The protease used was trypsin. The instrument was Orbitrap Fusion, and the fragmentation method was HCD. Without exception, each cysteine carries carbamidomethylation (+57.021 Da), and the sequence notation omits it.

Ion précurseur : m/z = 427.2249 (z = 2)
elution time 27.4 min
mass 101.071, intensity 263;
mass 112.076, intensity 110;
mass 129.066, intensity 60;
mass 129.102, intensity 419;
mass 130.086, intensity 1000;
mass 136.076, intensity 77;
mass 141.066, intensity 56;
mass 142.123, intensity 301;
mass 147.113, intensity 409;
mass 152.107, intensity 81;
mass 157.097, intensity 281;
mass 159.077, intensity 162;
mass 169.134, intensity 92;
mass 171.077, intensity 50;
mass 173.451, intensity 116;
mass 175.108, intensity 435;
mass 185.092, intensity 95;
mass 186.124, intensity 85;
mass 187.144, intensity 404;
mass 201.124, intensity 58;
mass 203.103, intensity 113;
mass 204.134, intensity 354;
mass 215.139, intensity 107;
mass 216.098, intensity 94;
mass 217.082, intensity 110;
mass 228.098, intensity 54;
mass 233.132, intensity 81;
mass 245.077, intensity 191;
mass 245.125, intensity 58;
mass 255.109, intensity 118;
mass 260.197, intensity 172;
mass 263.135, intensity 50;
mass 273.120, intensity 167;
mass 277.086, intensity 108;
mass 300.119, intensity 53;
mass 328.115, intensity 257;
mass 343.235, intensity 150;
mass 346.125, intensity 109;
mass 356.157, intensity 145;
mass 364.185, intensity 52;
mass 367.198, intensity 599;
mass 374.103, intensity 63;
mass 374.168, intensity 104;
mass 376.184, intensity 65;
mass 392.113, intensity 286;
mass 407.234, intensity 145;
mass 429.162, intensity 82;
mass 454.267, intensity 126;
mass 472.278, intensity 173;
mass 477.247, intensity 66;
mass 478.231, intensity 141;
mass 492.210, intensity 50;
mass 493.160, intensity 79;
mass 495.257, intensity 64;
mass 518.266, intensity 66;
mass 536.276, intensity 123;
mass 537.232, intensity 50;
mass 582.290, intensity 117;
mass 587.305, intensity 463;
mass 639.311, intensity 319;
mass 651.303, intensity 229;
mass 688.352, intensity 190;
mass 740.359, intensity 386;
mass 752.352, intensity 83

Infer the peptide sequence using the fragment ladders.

The neutral mass calculated from the precursor m/z 427.2249 and charge 2+ is 852.435 Da.

From the C-terminus, the y series, with water plus one proton (19.018) as its origin:
y1 147.113: +128.095 = K
y2 204.134: +57.021 = G
y3 367.198: +163.064 = Y
y4 495.257: +128.059 = Q
y5 582.290: +87.033 = S
y6 639.311: +57.021 = G
y7 740.359: +101.048 = T
Last y ion to whole peptide (MH+): 113.08 = L/I

Peptide matched to the spectrum: ITGSQYGK, computed mass 852.434 Da. Note that the steps do not separate L from I.

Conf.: very high
Peak identities: y1 at 147.113 | y2 at 204.134 | y3 at 367.198 | y4 at 495.257 | y5 at 582.290 | y6 at 639.311 | y7 at 740.359 | b2 at 215.139 | y1-H2O at 129.102 | y1-NH3 at 130.086 | y2-H2O at 186.124 | y4-H2O at 477.247 | y4-NH3 at 478.231 | a2 at 187.144 | int(GSQ-H2O) at 255.109 | int(GSQ) at 273.120 | int(TGSQ) at 374.168 | Q immonium at 101.071 | Y immonium at 136.076